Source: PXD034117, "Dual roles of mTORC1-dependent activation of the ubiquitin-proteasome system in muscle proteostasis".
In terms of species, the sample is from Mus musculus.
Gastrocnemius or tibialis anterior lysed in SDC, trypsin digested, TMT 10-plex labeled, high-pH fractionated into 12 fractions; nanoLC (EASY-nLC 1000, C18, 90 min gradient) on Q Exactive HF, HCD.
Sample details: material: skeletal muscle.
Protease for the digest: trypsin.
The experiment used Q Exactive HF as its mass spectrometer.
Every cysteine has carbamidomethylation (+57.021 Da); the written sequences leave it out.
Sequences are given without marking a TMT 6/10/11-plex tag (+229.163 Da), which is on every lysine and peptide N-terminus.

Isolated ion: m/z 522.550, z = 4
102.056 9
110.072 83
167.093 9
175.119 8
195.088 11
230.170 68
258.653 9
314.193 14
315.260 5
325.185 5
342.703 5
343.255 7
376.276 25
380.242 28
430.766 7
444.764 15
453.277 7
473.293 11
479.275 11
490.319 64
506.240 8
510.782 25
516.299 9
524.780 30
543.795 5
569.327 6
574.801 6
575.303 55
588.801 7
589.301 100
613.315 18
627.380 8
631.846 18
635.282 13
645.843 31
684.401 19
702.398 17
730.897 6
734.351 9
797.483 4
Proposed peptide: KGDECELLGHNK, probability 90%
Formula: C81[13C]12H154N21[15N]3O27S; Theoretical neutral mass: 2086.1450 Da; Intensity explained: 68%; Backbone bonds with an ion: 9 of 11; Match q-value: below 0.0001; Taxon: Mus musculus; Neutral mass: 2086.171 Da
Ion assignments: E immonium at 102.056; H immonium at 110.072; int(GH-CO) at 167.093; int(GH) at 195.088; cleaved tag at 230.170; y3^2 at 314.193; y4^2 at 342.703; y1 at 376.276; b3^2 at 380.242; b4^2 at 444.764; y2-NH3 at 473.293; y2 at 490.319; b5^2 at 524.780; b6^2 at 589.301; y3 at 627.380; b7^2 at 645.843; y4 at 684.401; b9^2 at 730.897; y5 at 797.483